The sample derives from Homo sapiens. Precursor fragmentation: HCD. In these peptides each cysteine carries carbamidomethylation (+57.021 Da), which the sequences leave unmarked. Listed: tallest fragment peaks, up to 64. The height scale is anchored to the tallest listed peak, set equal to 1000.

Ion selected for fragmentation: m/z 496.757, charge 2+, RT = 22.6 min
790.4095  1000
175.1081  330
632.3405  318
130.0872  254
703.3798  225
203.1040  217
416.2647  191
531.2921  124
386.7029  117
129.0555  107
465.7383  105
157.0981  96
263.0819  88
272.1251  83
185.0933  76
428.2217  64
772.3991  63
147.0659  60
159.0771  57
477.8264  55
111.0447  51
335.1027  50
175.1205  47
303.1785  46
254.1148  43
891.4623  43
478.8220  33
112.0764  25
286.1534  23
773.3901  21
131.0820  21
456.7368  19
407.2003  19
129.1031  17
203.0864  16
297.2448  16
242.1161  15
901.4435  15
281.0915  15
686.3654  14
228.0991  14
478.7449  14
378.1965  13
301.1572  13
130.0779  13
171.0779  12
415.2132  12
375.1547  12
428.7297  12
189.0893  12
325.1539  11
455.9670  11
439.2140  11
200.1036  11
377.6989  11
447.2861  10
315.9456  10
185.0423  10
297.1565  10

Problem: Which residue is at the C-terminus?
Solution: Arginine, symbol R.

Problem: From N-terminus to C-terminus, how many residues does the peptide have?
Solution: Peptide length = 9 residues.

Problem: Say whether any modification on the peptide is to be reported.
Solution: No.

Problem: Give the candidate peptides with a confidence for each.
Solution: TTSATDIQR
Conf.: very strong, 99%

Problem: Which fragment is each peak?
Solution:
  175.1205 y1 +R
  303.1785 y2 +Q
  416.2647 y3 +I
  531.2921 y4 +D
  632.3405 y5 +T
  703.3798 y6 +A
  790.4095 y7 +S
  891.4623 y8 +T
  203.1040 b2 +TT
  286.1534 y2-NH3
  772.3991 y7-H2O
  773.3901 y7-NH3
  386.7029 y7-H2O²⁺
  185.0933 b2-H2O
  272.1251 b3-H2O
  175.1081 a2
  131.0820 internal-SA-CO
  159.0771 internal-SA
  171.0779 internal-TS-H2O
  189.0893 internal-TS
  375.1547 internal-SATD

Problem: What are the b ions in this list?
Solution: b2.